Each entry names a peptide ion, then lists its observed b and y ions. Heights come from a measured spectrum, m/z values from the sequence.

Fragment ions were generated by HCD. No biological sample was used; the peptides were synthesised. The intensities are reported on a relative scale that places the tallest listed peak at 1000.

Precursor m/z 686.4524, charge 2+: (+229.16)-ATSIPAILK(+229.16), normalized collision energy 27
301.207, 180 "b1";
376.276, 250 "y1";
402.255, 120 "b2";
489.287, 200 "b3";
489.360, 140 "y2";
602.371, 930 "b4";
673.481, 40 "y4";
770.534, 1000 "y5";
883.545, 100 "b7";
970.650, 70 "y7";
996.629, 70 "b8";
1071.698, 100 "y8"

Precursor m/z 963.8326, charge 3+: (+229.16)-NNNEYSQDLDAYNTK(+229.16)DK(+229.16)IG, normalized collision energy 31
344.213, 77 "b1";
458.256, 77 "b2";
546.381, 615 "y3";
560.361, 154 "y6++";
572.299, 154 "b3";
617.382, 154 "y7++";
661.408, 154 "y4";
698.914, 154 "y8++";
701.342, 308 "b4";
734.432, 1000 "y9++";
791.946, 154 "y10++";
848.488, 385 "y11++";
864.405, 231 "b5";
951.437, 77 "b6";
1013.547, 154 "y14++";
1018.666, 77 "y5";
1095.078, 154 "y15++";
1172.558, 461 "b16++";
1194.522, 308 "b8";
1233.757, 154 "y7";
1273.642, 77 "y18++";
1422.633, 308 "b10"

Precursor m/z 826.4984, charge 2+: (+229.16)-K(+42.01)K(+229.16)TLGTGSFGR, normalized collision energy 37
175.119, 1000 "y1";
232.140, 230 "y2";
379.209, 170 "y3";
400.276, 910 "b1";
466.241, 140 "y4";
514.847, 180 "b5++";
523.262, 370 "y5";
565.371, 190 "b6++";
593.882, 430 "b7++";
624.310, 120 "y6";
626.864, 180 "y10++";
637.398, 700 "b8++";
681.331, 480 "y7";
710.932, 220 "b9++";
739.443, 300 "b10++";
757.534, 430 "b2";
794.416, 480 "y8";
858.581, 280 "b3";
895.463, 410 "y9";
971.665, 130 "b4";
1028.687, 160 "b5";
1129.734, 80 "b6";
1186.756, 90 "b7";
1252.721, 380 "y10";
1273.788, 100 "b8"

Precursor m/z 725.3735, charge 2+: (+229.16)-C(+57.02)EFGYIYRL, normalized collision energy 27
288.203, 41 "y2";
390.201, 204 "b1";
451.266, 61 "y3";
519.243, 326 "b2";
659.826, 1000 "b8++";
666.312, 122 "b3";
723.333, 184 "b4";
784.435, 122 "y6";
886.397, 388 "b5";
931.504, 326 "y7";
999.481, 490 "b6";
1060.546, 184 "y8";
1162.544, 163 "b7"

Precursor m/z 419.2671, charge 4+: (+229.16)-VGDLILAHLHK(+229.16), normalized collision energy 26
257.171, 20 "y2++";
313.713, 30 "y3++";
316.538, 70 "y6+++";
329.239, 10 "b1";
354.232, 30 "y7+++";
376.276, 90 "y1";
382.242, 200 "y4++";
386.260, 30 "b2";
417.761, 310 "y5++";
474.303, 1000 "y6++";
501.287, 540 "b3";
513.335, 260 "y2";
530.845, 240 "y7++";
587.387, 20 "y8++";
614.371, 650 "b4";
626.419, 110 "y3";
727.455, 110 "b5"

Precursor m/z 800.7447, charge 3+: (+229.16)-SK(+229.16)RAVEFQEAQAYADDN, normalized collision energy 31
133.061, 280 "y1";
248.088, 250 "y2";
363.115, 140 "y3";
434.152, 130 "y4";
500.837, 20 "b5++";
565.358, 80 "b6++";
597.215, 90 "y5";
638.893, 30 "b7++";
668.252, 30 "y6";
702.922, 110 "b8++";
767.443, 350 "b9++";
802.962, 430 "b10++";
866.991, 930 "b11++";
902.510, 1000 "b12++";
984.041, 380 "b13++";
1019.560, 160 "b14++";
1077.073, 150 "b15++";
1134.587, 100 "b16++"

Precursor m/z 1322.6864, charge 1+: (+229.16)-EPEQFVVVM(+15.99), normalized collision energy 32
166.053, 10 "y1";
265.122, 20 "y2";
359.213, 400 "b1";
456.266, 30 "b2";
585.308, 210 "b3";
713.367, 430 "b4";
860.435, 840 "b5";
959.504, 1000 "b6";
964.481, 30 "y8";
1058.572, 850 "b7";
1157.640, 380 "b8"

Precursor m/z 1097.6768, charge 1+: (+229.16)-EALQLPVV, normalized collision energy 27
314.207, 30 "y3";
359.213, 30 "b1";
427.292, 10 "y4";
430.250, 60 "b2";
543.334, 130 "b3";
671.393, 510 "b4";
784.477, 1000 "b5";
881.529, 20 "b6";
980.598, 100 "b7"

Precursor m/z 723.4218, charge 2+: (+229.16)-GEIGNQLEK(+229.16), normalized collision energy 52
287.192, 450 "b1";
376.276, 250 "y1";
416.234, 1000 "b2";
505.318, 100 "y2";
529.318, 140 "b3";
586.340, 150 "b4";
618.402, 30 "y3";
700.383, 150 "b5";
828.441, 60 "b6"

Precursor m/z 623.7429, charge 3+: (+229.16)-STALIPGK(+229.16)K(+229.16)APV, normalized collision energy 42
215.139, 150 "y2";
286.176, 80 "y3";
317.202, 180 "b1";
418.250, 190 "b2";
489.287, 660 "b3";
500.850, 10 "y5++";
529.360, 100 "y6++";
577.887, 520 "y7++";
602.371, 1000 "b4";
613.897, 70 "b8++";
634.429, 70 "y8++";
643.434, 90 "y4";
690.971, 20 "y9++";
715.455, 550 "b5";
726.489, 30 "y10++";
777.013, 20 "y11++";
792.526, 20 "b9++";
812.508, 10 "b6";
1057.713, 30 "y6";
1154.766, 280 "y7";
1267.850, 20 "y8"

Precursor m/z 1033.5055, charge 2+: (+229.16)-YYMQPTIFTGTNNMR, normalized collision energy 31
175.119, 180 "y1";
306.159, 30 "y2";
393.234, 640 "b1";
420.202, 30 "y3";
556.297, 520 "b2";
635.293, 20 "y5";
687.337, 580 "b3";
692.314, 110 "y6";
793.362, 140 "y7";
815.396, 1000 "b4";
940.431, 200 "y8";
1013.496, 140 "b6";
1053.515, 70 "y9";
1126.580, 150 "b7";
1154.562, 60 "y10";
1251.615, 770 "y11";
1273.649, 60 "b8";
1374.697, 30 "b9";
1379.674, 140 "y12";
1510.714, 110 "y13";
1673.777, 80 "y14"

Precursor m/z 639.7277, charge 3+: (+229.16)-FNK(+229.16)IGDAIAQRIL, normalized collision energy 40
132.102, 40 "y1";
245.186, 40 "y2";
377.239, 140 "b1";
401.287, 60 "y3";
424.773, 280 "b3++";
481.315, 110 "b4++";
491.282, 80 "b2";
509.826, 50 "b5++";
529.346, 50 "y4";
567.340, 1000 "b6++";
600.383, 120 "y5";
602.858, 590 "b7++";
659.400, 350 "b8++";
694.919, 200 "b9++";
713.467, 50 "y6";
713.951, 40 "y11++";
758.948, 150 "b10++";
770.972, 110 "y12++";
784.504, 600 "y7";
899.531, 40 "y8";
956.552, 180 "y9";
1069.636, 70 "y10";
1133.672, 30 "b6";
1204.709, 20 "b7"

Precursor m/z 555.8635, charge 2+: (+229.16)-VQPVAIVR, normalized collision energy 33
175.119, 1000 "y1";
274.187, 60 "y2";
327.719, 40 "y6++";
329.239, 670 "b1";
387.271, 30 "y3";
457.297, 630 "b2";
458.309, 130 "y4";
554.350, 20 "b3";
557.377, 40 "y5";
653.418, 160 "b4";
654.430, 510 "y6";
724.456, 510 "b5";
782.488, 480 "y7";
837.540, 380 "b6";
936.608, 240 "b7"